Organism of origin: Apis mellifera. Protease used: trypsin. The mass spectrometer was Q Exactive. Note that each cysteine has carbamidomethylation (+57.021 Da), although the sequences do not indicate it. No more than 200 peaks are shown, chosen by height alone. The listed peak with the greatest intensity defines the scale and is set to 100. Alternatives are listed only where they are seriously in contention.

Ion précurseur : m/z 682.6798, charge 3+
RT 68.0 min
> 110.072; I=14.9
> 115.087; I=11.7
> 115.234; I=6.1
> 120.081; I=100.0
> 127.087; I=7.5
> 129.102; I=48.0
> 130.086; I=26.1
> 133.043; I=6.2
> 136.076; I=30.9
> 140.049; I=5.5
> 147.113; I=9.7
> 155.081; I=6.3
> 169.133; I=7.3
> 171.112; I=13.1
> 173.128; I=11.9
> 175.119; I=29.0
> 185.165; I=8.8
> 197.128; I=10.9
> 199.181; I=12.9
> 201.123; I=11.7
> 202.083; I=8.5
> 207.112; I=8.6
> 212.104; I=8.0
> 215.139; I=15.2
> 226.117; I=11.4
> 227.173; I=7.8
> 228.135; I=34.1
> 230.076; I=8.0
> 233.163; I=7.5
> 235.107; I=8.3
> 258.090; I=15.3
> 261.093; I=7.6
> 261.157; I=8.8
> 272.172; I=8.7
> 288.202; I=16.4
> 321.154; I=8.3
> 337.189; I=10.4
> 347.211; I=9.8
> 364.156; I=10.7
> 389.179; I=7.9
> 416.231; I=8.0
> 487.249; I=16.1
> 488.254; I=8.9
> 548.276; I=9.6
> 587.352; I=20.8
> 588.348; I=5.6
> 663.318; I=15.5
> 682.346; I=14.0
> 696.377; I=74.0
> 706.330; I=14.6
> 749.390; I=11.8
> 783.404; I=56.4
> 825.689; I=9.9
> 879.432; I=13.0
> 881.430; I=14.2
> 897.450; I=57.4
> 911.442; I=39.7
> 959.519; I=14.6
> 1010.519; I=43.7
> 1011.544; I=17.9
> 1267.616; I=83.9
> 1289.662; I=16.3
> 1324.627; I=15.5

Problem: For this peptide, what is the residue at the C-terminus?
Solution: Arginine, i.e. R.

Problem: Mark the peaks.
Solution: 175.119 (y1); 288.202 (y2); 696.377 (y6); 783.404 (y7); 897.450 (y8); 1010.519 (y9); 1267.616 (y11); 1324.627 (y12); 171.112 (b2); 228.135 (b3); 879.432 (y8-H2O); 127.087 (int GP-CO); 155.081 (int GP); 173.128 (int SI-CO); 201.123 (int SI); 202.083 (int NS); 207.112 (int FS-CO); 233.163 (int IF-CO); 235.107 (int FS); 258.090 (int PC); 261.157 (int IF); 110.072 (H immonium); 120.081 (F immonium); 133.043 (C(cam) immonium)

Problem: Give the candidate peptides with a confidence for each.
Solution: IGGFSIFGPCLNSPHSSIR 99%

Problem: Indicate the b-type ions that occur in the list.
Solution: b2 and b3.